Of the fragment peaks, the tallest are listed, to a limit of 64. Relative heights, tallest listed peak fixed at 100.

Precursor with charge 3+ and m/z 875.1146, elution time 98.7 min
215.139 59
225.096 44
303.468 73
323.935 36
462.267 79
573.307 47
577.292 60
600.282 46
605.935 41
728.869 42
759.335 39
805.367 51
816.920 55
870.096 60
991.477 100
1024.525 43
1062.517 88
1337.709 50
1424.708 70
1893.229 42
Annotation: y4 at 462.267 | y5 at 577.292 | y10^2+ at 600.282 | b16^2+ at 816.920 | y8 at 991.477 | y9 at 1062.517 | b13 at 1337.709
Candidate: LLGGGREEINNALSHAWIDN[Deamidated]SSLR
Confidence: low
Could also be: none close
Observed mass: 2622.322 Da

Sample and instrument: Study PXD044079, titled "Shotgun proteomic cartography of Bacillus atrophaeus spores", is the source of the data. Origin (species): Bacillus atrophaeus ATCC 9372. Recorded for this sample: strain: ATCC 9372; material: spores; extract: SDS-PAGE single band, trypsin digest. Protein cleavage by trypsin. MS used: Q Exactive HF.